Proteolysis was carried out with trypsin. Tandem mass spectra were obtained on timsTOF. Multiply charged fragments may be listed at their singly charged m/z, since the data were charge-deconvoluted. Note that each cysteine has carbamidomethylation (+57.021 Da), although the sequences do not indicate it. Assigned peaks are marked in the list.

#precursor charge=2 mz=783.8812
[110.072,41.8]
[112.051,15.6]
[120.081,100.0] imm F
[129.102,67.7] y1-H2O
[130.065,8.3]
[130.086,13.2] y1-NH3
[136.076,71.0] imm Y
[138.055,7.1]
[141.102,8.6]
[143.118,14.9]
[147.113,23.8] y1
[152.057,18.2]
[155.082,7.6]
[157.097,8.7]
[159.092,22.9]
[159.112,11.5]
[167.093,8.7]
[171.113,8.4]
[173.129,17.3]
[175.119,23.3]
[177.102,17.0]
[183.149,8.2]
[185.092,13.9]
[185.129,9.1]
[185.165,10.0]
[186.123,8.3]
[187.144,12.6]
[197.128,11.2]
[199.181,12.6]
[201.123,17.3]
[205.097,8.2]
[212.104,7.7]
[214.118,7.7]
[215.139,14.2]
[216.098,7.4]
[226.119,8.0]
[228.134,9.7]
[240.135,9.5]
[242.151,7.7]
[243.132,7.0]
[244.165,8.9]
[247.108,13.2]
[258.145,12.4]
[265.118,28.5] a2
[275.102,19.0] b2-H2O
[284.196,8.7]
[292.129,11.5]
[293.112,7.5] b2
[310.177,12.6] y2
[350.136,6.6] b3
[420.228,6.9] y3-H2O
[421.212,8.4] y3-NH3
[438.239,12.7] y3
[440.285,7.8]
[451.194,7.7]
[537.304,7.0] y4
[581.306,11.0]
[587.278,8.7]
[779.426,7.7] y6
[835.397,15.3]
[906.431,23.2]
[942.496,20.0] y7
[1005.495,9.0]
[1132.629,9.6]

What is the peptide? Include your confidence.
1) EYGFQYELVQYK, near certain

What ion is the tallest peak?
m/z 120.081: imm F, the immonium ion of phenylalanine.

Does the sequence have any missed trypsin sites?
The peptide contains none.